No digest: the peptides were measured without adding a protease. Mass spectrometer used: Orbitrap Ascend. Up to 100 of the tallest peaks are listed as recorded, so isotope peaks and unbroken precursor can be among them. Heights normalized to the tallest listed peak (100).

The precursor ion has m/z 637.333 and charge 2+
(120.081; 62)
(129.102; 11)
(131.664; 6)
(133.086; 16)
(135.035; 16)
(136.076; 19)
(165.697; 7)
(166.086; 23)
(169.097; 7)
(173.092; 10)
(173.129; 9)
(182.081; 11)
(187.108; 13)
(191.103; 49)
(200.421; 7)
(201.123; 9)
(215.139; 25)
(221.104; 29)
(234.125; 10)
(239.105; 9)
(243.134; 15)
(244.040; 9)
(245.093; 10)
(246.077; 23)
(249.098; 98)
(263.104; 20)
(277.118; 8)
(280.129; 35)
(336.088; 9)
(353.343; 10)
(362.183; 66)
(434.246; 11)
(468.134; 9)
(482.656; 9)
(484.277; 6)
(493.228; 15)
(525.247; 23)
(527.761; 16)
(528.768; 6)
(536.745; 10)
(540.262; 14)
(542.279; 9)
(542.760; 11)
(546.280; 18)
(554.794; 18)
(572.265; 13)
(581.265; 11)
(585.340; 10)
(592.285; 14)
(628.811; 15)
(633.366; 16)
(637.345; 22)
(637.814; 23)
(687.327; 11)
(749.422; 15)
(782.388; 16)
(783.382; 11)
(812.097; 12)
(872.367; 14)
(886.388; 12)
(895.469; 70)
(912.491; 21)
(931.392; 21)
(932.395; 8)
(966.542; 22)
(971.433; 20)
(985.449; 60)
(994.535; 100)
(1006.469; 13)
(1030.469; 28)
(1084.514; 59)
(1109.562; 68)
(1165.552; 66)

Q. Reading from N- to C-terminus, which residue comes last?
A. F (phenylalanine).

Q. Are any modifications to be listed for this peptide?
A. Yes. Reportable: cyclisation to pyroglutamate on the N-terminus.

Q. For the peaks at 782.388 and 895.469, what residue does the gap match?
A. They sit 113.081 apart, and that matches leucine or isoleucine (L/I) (residue mass 113.084).

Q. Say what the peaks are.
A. 994.535 b8 | 249.098 b2 | 895.469 b7 | 362.183 b3 | 120.081 immonium F | 280.129 y2 | 221.104 a2 | 215.139 EI-CO internal | 166.086 y1 | 525.247 b4 | 966.542 a8 | 912.491 y7 | 263.104 y2-NH3 | 136.076 immonium Y | 554.794 b9^2 | 546.280 b9-NH3^2 | 782.388 b6 | 749.422 y6 | 628.811 precursor-NH3^2 | 243.134 EI internal

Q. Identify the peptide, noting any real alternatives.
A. [-17.0265]-QHIYKEIVNF, 99%

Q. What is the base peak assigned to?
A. The ion b8 gives the peak at m/z 994.535; it corresponds to the first 8 residues (QHIYKEIV), charge 1+.

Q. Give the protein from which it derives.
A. Mitogen-activated protein kinase 13 (MAPK13, O15264), residues 340 to 349.

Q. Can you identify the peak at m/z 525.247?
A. The peak at m/z 525.247 is assigned to b4, which represents the first 4 residues (QHIY), charge 1+.